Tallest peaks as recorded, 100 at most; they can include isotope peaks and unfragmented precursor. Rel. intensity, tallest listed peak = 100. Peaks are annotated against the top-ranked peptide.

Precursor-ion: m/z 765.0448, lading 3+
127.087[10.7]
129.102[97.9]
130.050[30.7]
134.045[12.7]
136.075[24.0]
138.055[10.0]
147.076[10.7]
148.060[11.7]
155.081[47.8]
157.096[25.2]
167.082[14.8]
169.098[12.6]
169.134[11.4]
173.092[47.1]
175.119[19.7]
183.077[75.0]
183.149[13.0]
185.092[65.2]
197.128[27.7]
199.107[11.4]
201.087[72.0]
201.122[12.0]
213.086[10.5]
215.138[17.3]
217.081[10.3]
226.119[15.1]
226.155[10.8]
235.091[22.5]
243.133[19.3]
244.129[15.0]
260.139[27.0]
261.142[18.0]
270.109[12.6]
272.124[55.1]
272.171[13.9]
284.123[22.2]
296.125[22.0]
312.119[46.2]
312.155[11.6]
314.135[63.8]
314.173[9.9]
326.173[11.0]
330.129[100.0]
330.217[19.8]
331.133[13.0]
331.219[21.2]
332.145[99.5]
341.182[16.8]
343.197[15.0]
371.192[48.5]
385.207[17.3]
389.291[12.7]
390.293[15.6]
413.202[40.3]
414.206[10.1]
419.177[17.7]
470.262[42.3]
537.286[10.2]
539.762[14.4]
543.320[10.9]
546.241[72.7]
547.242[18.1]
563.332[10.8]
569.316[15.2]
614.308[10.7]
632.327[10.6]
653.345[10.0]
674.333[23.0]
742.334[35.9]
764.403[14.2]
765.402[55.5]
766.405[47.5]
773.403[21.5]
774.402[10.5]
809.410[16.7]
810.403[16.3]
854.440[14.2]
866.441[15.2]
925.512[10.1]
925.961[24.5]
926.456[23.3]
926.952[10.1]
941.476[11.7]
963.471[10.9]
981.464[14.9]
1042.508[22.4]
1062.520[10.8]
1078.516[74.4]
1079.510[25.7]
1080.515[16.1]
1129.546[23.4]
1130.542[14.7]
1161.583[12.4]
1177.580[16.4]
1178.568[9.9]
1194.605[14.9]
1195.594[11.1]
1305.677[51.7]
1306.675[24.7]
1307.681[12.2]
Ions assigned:
- 134.045: y1
- 173.092: a2
- 183.077: b2-H2O
- 201.087: b2
- 270.109: int. GPD
- 296.125: int. PSE-H2O
- 312.119: b3-H2O
- 312.155: int. PDV
- 314.135: int. PSE
- 314.173: int. AEI
- 330.129: b3
- 331.133: b3 iso1
- 343.197: int. DVK
- 413.202: int. PSEV
- 414.206: int. PSEV iso1
- 546.241: y5
- 547.242: y5 iso1
- 674.333: y6
- 773.403: y7
- 774.402: y7 iso1
- 810.403: b15++
- 925.961: y17++
- 926.456: y17++ iso1
- 926.952: y17++ iso2
- 1042.508: y10
Proposed sequence: EAEIPPERETVGPDVKPSEVD (confidence 0.90)
Formula: C98H157N25O38; Calculated mass: 2292.1121 Da; Matched intensity: 32%; Cleavages seen: 8 of 20; Observed mass: 2292.113 Da; Termini: one end was not made by the enzyme

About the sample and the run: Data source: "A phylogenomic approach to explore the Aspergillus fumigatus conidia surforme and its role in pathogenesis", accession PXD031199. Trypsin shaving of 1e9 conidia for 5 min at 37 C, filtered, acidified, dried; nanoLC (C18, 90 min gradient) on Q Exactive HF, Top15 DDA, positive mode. Sample details: material: conidial surface peptides (trypsin shaving); medium: potato dextrose agar. Proteolysis was carried out with trypsin. Analysis was carried out on Q Exactive HF.